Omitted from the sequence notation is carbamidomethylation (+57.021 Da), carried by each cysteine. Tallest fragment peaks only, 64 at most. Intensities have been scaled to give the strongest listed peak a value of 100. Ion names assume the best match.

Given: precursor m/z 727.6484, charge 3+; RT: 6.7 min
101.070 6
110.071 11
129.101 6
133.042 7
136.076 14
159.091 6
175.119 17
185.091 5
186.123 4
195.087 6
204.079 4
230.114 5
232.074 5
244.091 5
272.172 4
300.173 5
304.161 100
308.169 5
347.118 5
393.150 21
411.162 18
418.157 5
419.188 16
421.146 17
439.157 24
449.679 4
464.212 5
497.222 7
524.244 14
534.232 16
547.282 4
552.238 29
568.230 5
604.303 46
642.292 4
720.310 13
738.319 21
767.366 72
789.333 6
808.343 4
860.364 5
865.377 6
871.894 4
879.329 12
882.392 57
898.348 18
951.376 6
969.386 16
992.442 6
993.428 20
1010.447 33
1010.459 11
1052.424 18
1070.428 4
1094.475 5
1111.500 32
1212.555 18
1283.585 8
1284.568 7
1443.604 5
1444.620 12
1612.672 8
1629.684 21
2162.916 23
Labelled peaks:
  101.070 immonium Q
  110.071 immonium H
  133.042 immonium C(cam)
  136.076 immonium Y
  159.091 immonium W
  175.119 y1
  186.123 int GK
  195.087 int GH
  204.079 int CA-CO
  230.114 int TQ
  232.074 int CA
  244.091 int QD
  300.173 int LW
  304.161 y2
  308.169 int GHL
  347.118 int WC
  411.162 a4
  419.188 y3
  421.146 b4-H2O
  439.157 b4
  449.679 b7++
  464.212 int DYGK
  524.244 a5
  534.232 b5-H2O
  547.282 y4
  552.238 b5
  604.303 y5
  642.292 y11++
  720.310 b6-H2O
  738.319 b6
  767.366 y6
  871.894 y14++
  882.392 y7
  898.348 b7
  951.376 b8-H2O
  969.386 b8
  992.442 y8-H2O
  993.428 y8-NH3
  1010.459 y8
  1052.424 b9-H2O
  1070.428 b9
  1094.475 y9-NH3
  1111.500 y9
  1212.555 y10
  1283.585 y11
  1443.604 y12
  1612.672 y13-NH3
  1629.684 y13
Top hit: EDGHLWCATTQDYGKDER
Confidence: 99%
Formula: C91H133N27O34S; Monoisotopic mass: 2179.9229 Da; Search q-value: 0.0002; Measured neutral mass: 2179.923 Da

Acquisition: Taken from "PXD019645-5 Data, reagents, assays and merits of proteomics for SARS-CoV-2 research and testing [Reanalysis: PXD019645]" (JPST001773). Cleaved with trypsin. Instrument used: Orbitrap Fusion Lumos.